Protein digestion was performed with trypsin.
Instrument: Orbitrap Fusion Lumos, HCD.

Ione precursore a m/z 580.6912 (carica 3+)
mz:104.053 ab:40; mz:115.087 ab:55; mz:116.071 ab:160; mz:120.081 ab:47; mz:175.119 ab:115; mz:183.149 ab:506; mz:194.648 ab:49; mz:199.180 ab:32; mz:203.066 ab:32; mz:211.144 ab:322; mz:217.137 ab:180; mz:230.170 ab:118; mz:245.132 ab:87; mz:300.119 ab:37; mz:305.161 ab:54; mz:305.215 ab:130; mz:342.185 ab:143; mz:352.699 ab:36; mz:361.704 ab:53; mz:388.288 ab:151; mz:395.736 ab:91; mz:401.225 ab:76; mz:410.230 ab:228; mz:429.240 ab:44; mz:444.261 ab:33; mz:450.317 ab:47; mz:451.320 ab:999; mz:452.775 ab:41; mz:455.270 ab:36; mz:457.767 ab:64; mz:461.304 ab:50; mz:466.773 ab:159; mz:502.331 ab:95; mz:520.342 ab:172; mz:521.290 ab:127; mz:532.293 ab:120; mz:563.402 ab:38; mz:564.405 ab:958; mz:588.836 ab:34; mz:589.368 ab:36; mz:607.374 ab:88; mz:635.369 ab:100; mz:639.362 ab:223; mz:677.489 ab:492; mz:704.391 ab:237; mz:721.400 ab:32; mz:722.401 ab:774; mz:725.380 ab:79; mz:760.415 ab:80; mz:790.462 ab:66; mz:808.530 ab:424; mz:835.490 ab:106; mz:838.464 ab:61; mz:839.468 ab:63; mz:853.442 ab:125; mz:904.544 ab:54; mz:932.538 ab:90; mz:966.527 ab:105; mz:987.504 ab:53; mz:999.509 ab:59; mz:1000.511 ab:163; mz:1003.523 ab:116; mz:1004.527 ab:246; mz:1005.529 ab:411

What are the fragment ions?
451.320 y1, 564.405 y2, 722.401 b4, 183.149 internal PI-CO, 677.489 y3, 808.530 y4, 211.144 internal PI, 704.391 b4-H2O, 410.230 b5++, 217.137 internal IM-CO, 520.342 b2, 466.773 b6++, 342.185 internal PIM, 305.215 intact tag, 532.293 b7++, 635.369 internal K[TMTpro]SD, 502.331 b2-H2O, 932.538 b6, 607.374 b3, 245.132 internal IM, 401.225 b5-H2O++, 457.767 b6-H2O++, 904.544 a6, 361.704 b4++, 104.053 imm. M, 300.119 internal SDP, 455.270 internal PIML, 589.368 b3-H2O, 352.699 b4-H2O++, 588.836 b8++, 203.066 internal SD

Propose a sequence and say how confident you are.
SK[TMTpro]SDPIMLLK[TMTpro] (very strong, 99%)